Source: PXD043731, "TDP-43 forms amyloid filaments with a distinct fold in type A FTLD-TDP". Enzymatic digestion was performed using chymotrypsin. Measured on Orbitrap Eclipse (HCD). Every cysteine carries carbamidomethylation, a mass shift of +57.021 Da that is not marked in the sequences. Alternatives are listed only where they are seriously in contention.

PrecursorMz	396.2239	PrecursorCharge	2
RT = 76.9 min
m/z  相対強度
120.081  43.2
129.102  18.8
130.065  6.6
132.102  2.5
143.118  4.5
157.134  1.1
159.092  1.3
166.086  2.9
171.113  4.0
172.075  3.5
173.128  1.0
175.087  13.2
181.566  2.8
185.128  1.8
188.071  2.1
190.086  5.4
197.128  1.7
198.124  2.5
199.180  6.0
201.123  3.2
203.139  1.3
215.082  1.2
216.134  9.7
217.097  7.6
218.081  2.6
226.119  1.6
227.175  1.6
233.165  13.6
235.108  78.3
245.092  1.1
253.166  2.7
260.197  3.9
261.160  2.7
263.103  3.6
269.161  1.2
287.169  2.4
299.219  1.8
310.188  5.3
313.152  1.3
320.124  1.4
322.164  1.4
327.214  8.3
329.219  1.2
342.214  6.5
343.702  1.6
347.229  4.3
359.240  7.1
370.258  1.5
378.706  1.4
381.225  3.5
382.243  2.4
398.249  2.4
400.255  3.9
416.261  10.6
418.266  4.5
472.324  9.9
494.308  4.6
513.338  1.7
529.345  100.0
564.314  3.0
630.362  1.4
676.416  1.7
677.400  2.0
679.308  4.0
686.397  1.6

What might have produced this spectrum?
1) DFGLRAL - 0.98

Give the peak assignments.
120.081 -> F immonium, 132.102 -> y1, 143.118 -> int(GL-CO), 171.113 -> int(GL), 185.128 -> y2-H2O, 203.139 -> y2, 235.108 -> a2, 245.092 -> b2-H2O, 263.103 -> b2, 320.124 -> b3, 322.164 -> b6-NH3(2+), 327.214 -> int(GLR), 342.214 -> y3-NH3, 359.240 -> y3, 398.249 -> int(GLRA), 472.324 -> y4, 529.345 -> y5, 676.416 -> y6

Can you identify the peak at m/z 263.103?
m/z 263.103 is assigned as b2, that is, the first 2 residues (DF), charge 1+.

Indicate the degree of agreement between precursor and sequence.
The calculated m/z equals 396.2241; accordingly, the error equals -0.6 ppm.